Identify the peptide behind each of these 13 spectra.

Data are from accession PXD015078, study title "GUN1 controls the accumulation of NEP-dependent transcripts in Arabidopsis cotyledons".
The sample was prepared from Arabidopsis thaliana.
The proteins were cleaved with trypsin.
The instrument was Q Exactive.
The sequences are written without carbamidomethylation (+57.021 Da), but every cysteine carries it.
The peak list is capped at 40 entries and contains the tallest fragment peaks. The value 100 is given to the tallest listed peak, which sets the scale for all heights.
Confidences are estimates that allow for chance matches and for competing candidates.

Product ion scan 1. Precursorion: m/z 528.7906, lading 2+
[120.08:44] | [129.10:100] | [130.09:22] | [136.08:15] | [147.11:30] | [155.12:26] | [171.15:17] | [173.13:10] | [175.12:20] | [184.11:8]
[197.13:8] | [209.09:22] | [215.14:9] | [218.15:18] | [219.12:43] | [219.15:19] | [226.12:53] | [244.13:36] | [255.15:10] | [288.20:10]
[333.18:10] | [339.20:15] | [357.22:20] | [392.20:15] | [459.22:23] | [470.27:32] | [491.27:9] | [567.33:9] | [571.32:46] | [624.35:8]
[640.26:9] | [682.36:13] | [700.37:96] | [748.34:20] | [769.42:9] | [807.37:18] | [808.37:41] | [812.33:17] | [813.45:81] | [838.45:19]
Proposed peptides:
1. DKIETPTPR, very high, 99%
Modified residues: none | Error: +5.2 ppm | Bonds covered: 5 of 8 | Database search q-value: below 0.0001 | Precursor neutral mass: 1055.567 Da | Order not shown by the fragments: D1-K2, P6-P8
Annotated peaks: y1 175.12; y4 470.27; y5 571.32; y6 700.37; y7 813.45; b2 244.13; b3 357.22; y2-NH3 255.15; y6-H2O 682.36; b2-H2O 226.12; b3-H2O 339.20

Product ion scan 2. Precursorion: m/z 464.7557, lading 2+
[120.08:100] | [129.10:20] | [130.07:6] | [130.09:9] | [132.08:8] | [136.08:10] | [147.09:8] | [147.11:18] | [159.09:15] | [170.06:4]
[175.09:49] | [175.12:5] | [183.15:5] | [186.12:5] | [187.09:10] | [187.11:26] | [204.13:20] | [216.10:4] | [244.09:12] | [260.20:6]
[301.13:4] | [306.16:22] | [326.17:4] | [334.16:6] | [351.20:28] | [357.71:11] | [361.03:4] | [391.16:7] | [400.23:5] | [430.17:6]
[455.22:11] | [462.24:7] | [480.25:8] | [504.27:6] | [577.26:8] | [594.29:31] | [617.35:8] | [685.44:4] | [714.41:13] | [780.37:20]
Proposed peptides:
1. DVPLDEIK, very high, 99%
Modified residues: none | Error: +6.0 ppm | Bonds covered: 5 of 7 | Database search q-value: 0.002 | Precursor neutral mass: 927.497 Da | Order not shown by the fragments: D1-V2, D5-E6
Annotated peaks: y1 147.11; y2 260.20; y4 504.27; y5 617.35; y6 714.41; y6 2+ 357.71; y1-H2O 129.10; y1-NH3 130.09; a2 187.11

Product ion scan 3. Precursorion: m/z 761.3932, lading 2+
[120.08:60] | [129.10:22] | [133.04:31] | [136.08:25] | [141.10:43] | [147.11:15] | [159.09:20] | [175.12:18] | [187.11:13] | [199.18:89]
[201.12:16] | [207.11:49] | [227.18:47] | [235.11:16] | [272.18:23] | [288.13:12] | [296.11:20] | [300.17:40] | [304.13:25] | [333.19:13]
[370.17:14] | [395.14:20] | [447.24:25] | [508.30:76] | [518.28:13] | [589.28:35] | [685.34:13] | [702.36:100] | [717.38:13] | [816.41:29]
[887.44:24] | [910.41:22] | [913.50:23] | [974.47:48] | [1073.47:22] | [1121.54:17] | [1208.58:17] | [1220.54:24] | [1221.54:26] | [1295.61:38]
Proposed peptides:
1. LLSSFSANPSANWK, very high, 99%
Modified residues: none | Error: +6.2 ppm | Bonds covered: 11 of 13 | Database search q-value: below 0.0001 | Precursor neutral mass: 1520.772 Da | Order not shown by the fragments: P9-S10
Annotated peaks: y1 147.11; y2 333.19; y3 447.24; y4 518.28; y6 702.36; y7 816.41; y8 887.44; y9 974.47; y10 1121.54; y11 1208.58; y12 1295.61; b2 227.18; y1-H2O 129.10; y6-NH3 685.34; a2 199.18; internal LS 201.12; internal SF-CO 207.11; internal SF 235.11; internal SANP 370.17; imm F 120.08; imm W 159.09

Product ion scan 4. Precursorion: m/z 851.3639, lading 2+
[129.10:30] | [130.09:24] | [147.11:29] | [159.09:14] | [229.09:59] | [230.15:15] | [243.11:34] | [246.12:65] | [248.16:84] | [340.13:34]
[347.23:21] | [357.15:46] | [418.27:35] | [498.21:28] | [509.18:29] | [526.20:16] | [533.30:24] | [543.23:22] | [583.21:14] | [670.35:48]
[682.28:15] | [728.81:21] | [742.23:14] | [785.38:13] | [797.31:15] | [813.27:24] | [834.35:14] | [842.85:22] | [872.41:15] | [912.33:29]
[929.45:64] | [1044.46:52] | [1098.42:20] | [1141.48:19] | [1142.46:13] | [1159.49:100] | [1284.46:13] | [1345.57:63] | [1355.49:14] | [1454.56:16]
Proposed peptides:
1. GGNQWDDGSDHDAVTK, very high, 99%
Modified residues: none | Error: +6.2 ppm | Bonds covered: 13 of 15 | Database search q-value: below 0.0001 | Precursor neutral mass: 1700.713 Da | Order not shown by the fragments: G1-N3
Annotated peaks: y1 147.11; y2 248.16; y3 347.23; y4 418.27; y5 533.30; y6 670.35; y7 785.38; y8 872.41; y9 929.45; y10 1044.46; y11 1159.49; y12 1345.57; b3 229.09; b4 357.15; b5 543.23; b12 1284.46; b13 1355.49; b14 1454.56; y1-H2O 129.10; y1-NH3 130.09; y2-H2O 230.15; y11-H2O 1141.48; y11-NH3 1142.46; y13-NH3 2+ 728.81; b4-NH3 340.13; b5-NH3 526.20; b8-NH3 813.27; parent-NH3 2+ 842.85; internal NQ 243.11; imm W 159.09

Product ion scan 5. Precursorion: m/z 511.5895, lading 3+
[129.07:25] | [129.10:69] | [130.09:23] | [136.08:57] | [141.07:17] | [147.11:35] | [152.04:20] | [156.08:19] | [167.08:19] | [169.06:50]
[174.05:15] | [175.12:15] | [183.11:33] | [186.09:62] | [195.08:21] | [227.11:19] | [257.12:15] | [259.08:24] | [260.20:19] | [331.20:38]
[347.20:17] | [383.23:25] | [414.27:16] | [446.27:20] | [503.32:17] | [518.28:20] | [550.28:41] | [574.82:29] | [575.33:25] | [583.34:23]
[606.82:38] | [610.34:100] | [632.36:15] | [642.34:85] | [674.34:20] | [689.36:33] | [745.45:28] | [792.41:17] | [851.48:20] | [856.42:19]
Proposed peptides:
1. GQAISRPPAWM[Oxidation]M[Oxidation]R, high, 90%
Modified residues: oxidation on M11 and oxidation on M12 | Error: +5.1 ppm | Bonds covered: 3 of 12 | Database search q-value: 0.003 | Precursor neutral mass: 1531.747 Da | Order not shown by the fragments: G1-Q2, I4-M12
Annotated peaks: y1 175.12; y11 2+ 674.34; b2 186.09; b3 257.12; y11-CH4SO 2+ 642.34; b2-NH3 169.06

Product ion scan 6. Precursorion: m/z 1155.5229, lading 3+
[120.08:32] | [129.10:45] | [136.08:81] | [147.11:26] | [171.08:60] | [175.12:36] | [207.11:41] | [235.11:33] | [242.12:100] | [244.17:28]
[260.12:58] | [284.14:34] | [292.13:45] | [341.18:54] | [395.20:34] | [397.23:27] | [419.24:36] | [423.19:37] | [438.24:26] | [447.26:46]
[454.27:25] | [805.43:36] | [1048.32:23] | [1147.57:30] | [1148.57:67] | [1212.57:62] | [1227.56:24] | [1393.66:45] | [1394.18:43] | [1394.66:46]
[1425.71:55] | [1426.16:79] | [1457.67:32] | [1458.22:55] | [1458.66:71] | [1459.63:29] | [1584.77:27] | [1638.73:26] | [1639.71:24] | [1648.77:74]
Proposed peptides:
1. STAYQPWLWSAGNHEVDYM[Oxidation]PYM[Oxidation]GEVTPFR, high, 90%
Modified residues: oxidation on M19 and oxidation on M22 | Error: +5.5 ppm | Bonds covered: 8 of 28 | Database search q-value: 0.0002 | Precursor neutral mass: 3463.547 Da | Order not shown by the fragments: S1-T2, P6-M19, P20-M22, G23-T26, P27-F28
Annotated peaks: y1 175.12; y3 419.24; y7 805.43; y10 1212.57; y24 2+ 1457.67; y27 2+ 1638.73; b3 260.12; b4 423.19; b2-H2O 171.08; b3-H2O 242.12; a4 395.20; internal PWL 397.23; imm F 120.08; imm Y 136.08

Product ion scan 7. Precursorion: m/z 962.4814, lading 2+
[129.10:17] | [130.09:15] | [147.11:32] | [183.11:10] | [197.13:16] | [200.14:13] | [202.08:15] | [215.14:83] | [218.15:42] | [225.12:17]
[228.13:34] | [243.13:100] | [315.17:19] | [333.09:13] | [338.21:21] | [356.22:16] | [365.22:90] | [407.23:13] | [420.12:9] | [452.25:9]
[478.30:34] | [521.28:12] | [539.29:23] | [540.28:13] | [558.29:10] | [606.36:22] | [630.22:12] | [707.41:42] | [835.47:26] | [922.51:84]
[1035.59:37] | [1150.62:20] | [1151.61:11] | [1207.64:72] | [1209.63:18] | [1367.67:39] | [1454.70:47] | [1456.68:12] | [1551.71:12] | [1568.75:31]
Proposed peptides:
1. ELLNSCGDLSQTQIFAK, very high, 99%
Modified residues: only the fixed ones | Error: +3.9 ppm | Bonds covered: 15 of 16 | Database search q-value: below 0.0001 | Precursor neutral mass: 1922.948 Da | Order not shown by the fragments: E1-L2
Annotated peaks: y1 147.11; y2 218.15; y3 365.22; y4 478.30; y5 606.36; y6 707.41; y7 835.47; y8 922.51; y9 1035.59; y10 1150.62; y11 1207.64; y12 1367.67; y13 1454.70; y14 1568.75; b2 243.13; b3 356.22; y1-H2O 129.10; y1-NH3 130.09; y2-H2O 200.14; b2-H2O 225.12; b3-H2O 338.21; b4-H2O 452.25; b5-H2O 539.29; a2 215.14; internal NS 202.08; internal LN 228.13; internal LNS 315.17; internal CGD 333.09; internal SCGD 420.12

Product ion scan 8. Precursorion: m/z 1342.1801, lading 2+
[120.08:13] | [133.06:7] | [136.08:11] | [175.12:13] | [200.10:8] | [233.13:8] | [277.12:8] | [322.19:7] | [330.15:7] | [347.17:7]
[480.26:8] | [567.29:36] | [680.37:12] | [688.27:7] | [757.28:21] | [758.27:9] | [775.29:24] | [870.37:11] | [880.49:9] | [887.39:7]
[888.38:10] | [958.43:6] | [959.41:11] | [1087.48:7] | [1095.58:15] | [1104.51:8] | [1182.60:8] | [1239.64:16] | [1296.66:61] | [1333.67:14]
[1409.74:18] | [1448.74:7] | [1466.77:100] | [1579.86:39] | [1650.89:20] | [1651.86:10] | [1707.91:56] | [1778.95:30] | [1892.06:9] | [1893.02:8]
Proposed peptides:
1. QAFEDNSLAGAIGLGGSGGTSLISSAFR, very high, 99%
Modified residues: none | Error: +7.7 ppm | Bonds covered: 17 of 27 | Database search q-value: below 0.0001 | Precursor neutral mass: 2682.346 Da | Order not shown by the fragments: Q1-A2, E4-L8, G16-S17, G18-T20, S21-L22, S25-A26
Annotated peaks: y1 175.12; y2 322.19; y4 480.26; y5 567.29; y6 680.37; y8 880.49; y11 1095.58; y13 1239.64; y14 1296.66; y15 1409.74; y16 1466.77; y17 1579.86; y18 1650.89; y19 1707.91; y20 1778.95; b2 200.10; b3 347.17; b11 1104.51; y16-H2O 1448.74; b3-NH3 330.15; b6-NH3 688.27; b7-NH3 775.29; b8-H2O 887.39; b8-NH3 888.38; b9-H2O 958.43; b9-NH3 959.41; b11-NH3 1087.48; parent-NH3 2+ 1333.67; internal FE 277.12; imm F 120.08

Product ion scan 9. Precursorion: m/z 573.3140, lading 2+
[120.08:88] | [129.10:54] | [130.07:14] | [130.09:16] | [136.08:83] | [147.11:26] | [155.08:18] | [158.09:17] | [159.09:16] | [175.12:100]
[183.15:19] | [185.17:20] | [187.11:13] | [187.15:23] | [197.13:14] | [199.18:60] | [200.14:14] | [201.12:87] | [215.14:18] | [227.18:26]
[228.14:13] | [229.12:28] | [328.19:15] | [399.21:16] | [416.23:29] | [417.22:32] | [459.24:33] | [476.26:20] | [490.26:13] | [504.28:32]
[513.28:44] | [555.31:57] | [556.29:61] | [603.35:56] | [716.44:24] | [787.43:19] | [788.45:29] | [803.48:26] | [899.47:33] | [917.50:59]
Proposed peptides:
1. DLNSLVTLDR, very high, 99%
Modified residues: none | Error: +4.1 ppm | Bonds covered: 6 of 9 | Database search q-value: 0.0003 | Precursor neutral mass: 1144.613 Da | Order not shown by the fragments: D1-L2, T7-D9
Annotated peaks: y1 175.12; y4 504.28; y5 603.35; y6 716.44; y7 803.48; y8 917.50; b2 229.12; y1-NH3 158.09; a2 201.12

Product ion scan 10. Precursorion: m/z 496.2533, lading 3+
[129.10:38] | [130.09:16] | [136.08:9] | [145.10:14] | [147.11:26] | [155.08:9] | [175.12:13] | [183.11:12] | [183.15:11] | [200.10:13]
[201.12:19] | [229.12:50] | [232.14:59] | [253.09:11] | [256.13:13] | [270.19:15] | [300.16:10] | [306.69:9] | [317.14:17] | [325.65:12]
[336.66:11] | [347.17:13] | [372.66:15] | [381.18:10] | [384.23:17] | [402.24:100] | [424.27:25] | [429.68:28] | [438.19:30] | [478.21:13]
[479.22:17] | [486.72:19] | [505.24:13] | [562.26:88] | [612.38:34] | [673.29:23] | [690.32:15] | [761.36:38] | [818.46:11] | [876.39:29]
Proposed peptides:
1. HKDHDQNPLPGTK, very high, 99%
Modified residues: none | Error: +3.8 ppm | Bonds covered: 6 of 12 | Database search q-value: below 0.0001 | Precursor neutral mass: 1485.738 Da | Order not shown by the fragments: H1-D5, P10-T12
Annotated peaks: y1 147.11; y4 402.24; y6 612.38; y6 2+ 306.69; b5 2+ 317.14; b6 2+ 381.18; b7 2+ 438.19; b8 2+ 486.72; y1-H2O 129.10; y1-NH3 130.09; y4-H2O 384.23; b6-NH3 2+ 372.66; b7-NH3 2+ 429.68; b8-NH3 2+ 478.21; internal PGT 256.13

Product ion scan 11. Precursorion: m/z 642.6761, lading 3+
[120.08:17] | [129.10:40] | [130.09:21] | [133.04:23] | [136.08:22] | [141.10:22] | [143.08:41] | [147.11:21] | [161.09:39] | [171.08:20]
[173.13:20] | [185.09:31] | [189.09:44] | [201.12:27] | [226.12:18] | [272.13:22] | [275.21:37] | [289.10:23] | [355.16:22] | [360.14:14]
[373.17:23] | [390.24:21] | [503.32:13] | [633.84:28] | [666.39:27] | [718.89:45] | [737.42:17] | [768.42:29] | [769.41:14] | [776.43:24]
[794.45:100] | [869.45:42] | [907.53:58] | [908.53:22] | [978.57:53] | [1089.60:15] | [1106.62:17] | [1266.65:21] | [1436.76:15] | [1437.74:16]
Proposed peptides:
1. STTTVGLCQALGAYLDKK, very high, 99%
Modified residues: only the fixed ones | Error: +7.1 ppm | Bonds covered: 14 of 17 | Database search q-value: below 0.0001 | Precursor neutral mass: 1925.006 Da | Order not shown by the fragments: S1-T2, G6-L7
Annotated peaks: y1 147.11; y2 275.21; y3 390.24; y4 503.32; y5 666.39; y6 737.42; y7 794.45; y8 907.53; y9 978.57; y10 1106.62; y11 1266.65; y11 2+ 633.84; y13 1436.76; y13 2+ 718.89; y14 2+ 768.42; b2 189.09; y1-H2O 129.10; y1-NH3 130.09; y7-H2O 776.43; y10-NH3 1089.60; b2-H2O 171.08; b3-H2O 272.13; b4-H2O 373.17; a2 161.09; internal TV-CO 173.13; internal TV 201.12; internal CQ 289.10; internal CQA 360.14; imm C(cam) 133.04; imm Y 136.08

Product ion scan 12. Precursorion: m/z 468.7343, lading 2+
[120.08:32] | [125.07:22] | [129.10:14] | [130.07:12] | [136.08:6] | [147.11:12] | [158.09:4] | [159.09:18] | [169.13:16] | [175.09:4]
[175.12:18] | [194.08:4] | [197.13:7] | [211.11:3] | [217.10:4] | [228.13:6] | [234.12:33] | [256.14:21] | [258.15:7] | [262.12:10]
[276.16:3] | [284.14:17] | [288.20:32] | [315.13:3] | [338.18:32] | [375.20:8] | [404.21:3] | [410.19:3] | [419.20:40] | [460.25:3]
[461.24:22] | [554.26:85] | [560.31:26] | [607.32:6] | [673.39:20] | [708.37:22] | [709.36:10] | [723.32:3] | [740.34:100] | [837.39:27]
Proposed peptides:
1. VPWSEYR, very high, 99%
Modified residues: none | Error: +4.2 ppm | Bonds covered: 5 of 6 | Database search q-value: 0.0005 | Precursor neutral mass: 935.454 Da | Order not shown by the fragments: S4-E5
Annotated peaks: y1 175.12; y2 338.18; y4 554.26; y5 740.34; y6 837.39; y6 2+ 419.20; b2 197.13; y1-NH3 158.09; y6-H2O 2+ 410.19; a2 169.13; internal PW-CO 256.14; internal PW 284.14; imm Y 136.08; imm W 159.09

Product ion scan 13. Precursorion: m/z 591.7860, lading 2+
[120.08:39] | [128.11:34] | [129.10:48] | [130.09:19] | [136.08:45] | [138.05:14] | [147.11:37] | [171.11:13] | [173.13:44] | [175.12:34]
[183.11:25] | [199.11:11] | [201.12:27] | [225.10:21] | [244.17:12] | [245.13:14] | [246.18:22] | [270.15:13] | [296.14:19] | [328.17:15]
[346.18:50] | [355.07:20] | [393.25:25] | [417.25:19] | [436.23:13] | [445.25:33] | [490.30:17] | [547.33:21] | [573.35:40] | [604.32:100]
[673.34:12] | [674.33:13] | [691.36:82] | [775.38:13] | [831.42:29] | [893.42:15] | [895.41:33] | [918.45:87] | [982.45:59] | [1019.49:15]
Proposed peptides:
1. VTSGM[Oxidation]SPAFNR, very high, 99%
Modified residues: oxidation on M5 | Error: +6.4 ppm | Bonds covered: 6 of 10 | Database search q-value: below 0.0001 | Precursor neutral mass: 1181.557 Da | Order not shown by the fragments: V1-T2, G4-M5, P7-A8, F9-N10
Annotated peaks: y1 175.12; y3 436.23; y5 604.32; y6 691.36; y6 2+ 346.18; y8 895.41; y9 982.45; b2 201.12; y6-H2O 673.34; y6-NH3 674.33; y8-CH4SO 831.42; y9-CH4SO 918.45; b2-H2O 183.11; b3-H2O 270.15; a2 173.13; imm F 120.08